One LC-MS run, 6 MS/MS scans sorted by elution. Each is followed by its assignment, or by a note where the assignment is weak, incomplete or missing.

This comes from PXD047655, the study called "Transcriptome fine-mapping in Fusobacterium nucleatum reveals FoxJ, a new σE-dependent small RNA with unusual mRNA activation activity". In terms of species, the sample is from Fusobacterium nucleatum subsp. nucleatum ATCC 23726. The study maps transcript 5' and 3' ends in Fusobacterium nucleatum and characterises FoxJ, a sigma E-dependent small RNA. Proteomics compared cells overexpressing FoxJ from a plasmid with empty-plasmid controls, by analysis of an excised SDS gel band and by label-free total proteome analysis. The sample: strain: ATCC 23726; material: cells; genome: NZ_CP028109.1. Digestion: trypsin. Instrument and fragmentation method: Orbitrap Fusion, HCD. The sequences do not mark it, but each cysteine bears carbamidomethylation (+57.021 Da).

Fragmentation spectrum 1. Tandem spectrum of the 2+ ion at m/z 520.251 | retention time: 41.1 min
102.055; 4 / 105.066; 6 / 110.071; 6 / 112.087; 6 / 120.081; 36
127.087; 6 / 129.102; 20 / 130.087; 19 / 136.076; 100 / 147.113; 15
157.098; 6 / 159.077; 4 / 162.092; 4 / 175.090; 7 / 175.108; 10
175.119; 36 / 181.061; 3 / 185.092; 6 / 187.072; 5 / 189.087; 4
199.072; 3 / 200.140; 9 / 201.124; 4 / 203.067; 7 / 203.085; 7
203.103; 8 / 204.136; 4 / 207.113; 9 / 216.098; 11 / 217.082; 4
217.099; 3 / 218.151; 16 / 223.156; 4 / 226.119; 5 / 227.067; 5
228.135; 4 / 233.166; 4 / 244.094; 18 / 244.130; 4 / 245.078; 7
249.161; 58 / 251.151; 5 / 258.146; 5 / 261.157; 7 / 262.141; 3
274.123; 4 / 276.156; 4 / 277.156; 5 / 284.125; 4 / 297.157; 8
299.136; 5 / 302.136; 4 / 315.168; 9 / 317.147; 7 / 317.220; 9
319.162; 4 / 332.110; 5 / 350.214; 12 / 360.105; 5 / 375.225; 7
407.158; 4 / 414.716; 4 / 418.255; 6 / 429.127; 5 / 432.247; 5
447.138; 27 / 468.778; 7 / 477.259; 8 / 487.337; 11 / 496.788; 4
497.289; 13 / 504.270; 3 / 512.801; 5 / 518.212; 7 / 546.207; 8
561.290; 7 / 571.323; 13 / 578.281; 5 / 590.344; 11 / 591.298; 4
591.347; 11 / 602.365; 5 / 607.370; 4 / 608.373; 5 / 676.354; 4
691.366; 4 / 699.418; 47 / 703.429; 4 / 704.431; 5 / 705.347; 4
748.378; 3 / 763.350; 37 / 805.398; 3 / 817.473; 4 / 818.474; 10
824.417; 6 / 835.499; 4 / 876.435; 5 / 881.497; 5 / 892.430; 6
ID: FSETAEVEK
Confidence: 0.90
Modified residues: none
Identified fragments:
E immonium: 102.055
F immonium: 120.081
y1-H2O+: 129.102
y1-NH3+: 130.087
y1+: 147.113
a2+: 207.113
b2-H2O+: 217.099
y2-H2O+: 258.146
y2+: 276.156
y3+: 375.225
y4+: 504.270
y6+: 676.354
y7+: 805.398
y8+: 892.430
Likely interfering peptide: YISDEDVAK (2+), giving y2+ 218.151, b2+ 277.156, y3+ 317.220, y4+ 432.247, y5+ 561.290, y7+ 763.350, y8+ 876.435

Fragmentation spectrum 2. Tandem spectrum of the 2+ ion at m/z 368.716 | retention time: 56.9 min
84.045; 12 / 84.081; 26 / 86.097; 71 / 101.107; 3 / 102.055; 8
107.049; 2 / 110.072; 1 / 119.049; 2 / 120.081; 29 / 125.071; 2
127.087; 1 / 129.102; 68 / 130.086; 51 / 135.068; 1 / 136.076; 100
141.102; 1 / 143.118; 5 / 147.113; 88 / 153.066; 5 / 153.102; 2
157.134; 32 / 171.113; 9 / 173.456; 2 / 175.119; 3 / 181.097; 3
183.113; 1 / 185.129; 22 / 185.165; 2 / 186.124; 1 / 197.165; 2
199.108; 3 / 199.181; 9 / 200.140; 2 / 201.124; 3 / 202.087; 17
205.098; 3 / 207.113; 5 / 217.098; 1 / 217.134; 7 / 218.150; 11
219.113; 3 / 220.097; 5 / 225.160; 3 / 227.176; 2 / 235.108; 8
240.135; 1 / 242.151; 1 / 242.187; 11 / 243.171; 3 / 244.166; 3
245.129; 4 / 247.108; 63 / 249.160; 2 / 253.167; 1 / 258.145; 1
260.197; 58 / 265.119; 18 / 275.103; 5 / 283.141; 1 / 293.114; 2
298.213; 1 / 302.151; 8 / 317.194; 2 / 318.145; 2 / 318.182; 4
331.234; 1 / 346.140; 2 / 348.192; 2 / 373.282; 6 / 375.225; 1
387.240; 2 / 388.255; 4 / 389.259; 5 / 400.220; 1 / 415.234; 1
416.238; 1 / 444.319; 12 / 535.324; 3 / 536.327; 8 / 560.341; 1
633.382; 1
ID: no peptide assigned

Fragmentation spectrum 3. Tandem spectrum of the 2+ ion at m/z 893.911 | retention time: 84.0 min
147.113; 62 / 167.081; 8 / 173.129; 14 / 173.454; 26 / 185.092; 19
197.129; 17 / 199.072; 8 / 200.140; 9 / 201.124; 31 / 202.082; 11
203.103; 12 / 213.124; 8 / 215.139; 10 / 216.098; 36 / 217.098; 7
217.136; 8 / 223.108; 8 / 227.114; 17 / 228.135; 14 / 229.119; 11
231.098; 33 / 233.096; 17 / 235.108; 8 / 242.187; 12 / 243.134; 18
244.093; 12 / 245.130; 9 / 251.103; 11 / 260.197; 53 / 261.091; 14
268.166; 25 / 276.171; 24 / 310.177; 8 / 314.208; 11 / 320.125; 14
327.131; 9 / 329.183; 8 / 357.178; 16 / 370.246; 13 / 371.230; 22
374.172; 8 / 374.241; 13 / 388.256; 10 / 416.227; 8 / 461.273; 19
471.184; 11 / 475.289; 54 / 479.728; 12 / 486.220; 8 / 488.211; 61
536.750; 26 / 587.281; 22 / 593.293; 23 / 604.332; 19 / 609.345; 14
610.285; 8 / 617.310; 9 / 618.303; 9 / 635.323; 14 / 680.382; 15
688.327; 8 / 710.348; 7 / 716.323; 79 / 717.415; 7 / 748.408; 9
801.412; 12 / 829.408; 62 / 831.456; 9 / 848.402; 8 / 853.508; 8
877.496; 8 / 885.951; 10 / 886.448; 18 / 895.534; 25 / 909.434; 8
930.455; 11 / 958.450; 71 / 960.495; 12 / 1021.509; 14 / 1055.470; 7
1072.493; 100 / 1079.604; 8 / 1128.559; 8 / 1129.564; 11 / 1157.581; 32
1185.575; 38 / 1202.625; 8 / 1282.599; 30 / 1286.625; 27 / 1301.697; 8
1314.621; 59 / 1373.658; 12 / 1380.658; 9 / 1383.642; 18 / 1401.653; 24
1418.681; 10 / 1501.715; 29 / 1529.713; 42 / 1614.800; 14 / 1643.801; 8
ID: unknown

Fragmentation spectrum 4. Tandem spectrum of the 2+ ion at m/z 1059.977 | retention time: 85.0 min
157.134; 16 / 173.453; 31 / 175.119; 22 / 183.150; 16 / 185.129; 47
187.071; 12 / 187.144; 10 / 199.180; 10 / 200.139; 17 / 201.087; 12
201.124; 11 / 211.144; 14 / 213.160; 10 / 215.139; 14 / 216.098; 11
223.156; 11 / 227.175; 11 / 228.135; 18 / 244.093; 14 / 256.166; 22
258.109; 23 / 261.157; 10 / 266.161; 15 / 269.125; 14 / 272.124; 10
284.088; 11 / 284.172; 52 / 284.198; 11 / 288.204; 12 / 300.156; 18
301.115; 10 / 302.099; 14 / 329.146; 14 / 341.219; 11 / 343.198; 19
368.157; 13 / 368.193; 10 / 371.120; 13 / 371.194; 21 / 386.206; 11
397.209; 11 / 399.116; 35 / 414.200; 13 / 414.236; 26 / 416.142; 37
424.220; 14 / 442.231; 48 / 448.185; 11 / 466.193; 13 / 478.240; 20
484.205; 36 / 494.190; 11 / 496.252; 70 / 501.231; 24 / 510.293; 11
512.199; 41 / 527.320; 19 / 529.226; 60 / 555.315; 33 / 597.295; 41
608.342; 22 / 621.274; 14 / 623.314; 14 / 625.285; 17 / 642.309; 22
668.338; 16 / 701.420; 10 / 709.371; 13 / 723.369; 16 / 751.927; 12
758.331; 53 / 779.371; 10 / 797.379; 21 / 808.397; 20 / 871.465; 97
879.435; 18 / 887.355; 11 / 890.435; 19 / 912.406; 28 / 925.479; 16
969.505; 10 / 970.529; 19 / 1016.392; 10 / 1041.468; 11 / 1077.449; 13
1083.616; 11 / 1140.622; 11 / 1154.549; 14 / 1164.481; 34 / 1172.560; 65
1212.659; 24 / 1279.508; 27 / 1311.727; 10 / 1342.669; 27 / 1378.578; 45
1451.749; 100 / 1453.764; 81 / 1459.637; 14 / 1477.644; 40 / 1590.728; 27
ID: unknown

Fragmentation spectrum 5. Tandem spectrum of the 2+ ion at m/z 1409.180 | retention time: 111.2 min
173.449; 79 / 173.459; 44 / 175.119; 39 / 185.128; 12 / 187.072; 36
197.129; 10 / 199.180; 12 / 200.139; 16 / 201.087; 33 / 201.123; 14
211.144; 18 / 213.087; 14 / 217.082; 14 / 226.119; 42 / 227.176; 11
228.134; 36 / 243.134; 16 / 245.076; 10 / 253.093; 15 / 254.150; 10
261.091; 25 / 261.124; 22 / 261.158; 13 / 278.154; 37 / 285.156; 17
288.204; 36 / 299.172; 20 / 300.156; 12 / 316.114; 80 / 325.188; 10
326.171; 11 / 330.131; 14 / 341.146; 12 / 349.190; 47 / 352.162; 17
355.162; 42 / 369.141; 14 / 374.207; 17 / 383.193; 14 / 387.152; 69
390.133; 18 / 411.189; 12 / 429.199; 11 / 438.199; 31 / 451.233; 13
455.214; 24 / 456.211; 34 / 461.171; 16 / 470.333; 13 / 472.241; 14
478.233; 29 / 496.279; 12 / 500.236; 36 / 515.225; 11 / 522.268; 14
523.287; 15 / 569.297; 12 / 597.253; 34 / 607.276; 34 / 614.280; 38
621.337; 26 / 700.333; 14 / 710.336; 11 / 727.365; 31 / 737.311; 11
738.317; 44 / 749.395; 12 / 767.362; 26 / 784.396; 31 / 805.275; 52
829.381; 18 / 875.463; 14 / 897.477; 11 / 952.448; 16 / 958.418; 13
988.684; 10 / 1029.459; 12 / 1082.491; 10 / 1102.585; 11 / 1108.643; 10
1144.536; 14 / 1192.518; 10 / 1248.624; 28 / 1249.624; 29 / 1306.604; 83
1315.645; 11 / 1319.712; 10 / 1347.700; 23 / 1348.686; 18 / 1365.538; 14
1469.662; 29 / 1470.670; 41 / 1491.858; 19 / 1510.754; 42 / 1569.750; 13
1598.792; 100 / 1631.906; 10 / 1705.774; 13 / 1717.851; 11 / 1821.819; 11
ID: ADEALNVGLVNH[Oxidation]VYPQETLMEEAMK
Confidence: 0.85
Modified residues: oxidation on H12
Identified fragments:
b2+: 187.072
y2-NH3+: 261.124
y2+: 278.154
ALN internal: 299.172
b3+: 316.114
EEA internal: 330.131
y3+: 349.190
PQE internal: 355.162
b4-H2O+: 369.141
b4+: 387.152
MEE internal: 390.133
DEAL internal: 429.199
PQET internal: 456.211
MEEA internal: 461.171
a5+: 472.241
y4+: 478.233
b5+: 500.236
PQETL internal: 569.297
b6-NH3+: 597.253
y5+: 607.276
b6+: 614.280
PQETLM internal: 700.333
y6+: 738.317
y8+: 952.448
y10-NH3+: 1192.518
b12+: 1249.624
y11+: 1306.604
b13+: 1348.686
y12+: 1469.662
y12+ isotope: 1470.670

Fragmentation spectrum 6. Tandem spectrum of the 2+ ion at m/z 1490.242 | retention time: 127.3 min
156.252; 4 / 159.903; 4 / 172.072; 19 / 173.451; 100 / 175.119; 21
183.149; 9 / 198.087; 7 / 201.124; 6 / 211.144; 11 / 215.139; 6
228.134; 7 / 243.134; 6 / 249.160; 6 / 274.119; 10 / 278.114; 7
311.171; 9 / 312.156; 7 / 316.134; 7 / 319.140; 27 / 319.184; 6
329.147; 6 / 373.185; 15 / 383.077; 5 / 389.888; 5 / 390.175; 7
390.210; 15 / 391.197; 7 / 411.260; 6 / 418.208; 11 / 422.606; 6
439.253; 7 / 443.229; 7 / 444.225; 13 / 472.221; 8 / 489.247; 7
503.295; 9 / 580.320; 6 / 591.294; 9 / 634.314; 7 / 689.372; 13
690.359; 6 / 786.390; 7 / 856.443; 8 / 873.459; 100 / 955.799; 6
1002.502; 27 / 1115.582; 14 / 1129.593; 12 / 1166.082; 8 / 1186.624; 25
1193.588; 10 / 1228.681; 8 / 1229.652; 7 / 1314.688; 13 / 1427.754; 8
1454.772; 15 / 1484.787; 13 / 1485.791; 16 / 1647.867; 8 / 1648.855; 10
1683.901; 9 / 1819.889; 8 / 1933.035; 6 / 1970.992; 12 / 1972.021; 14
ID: none found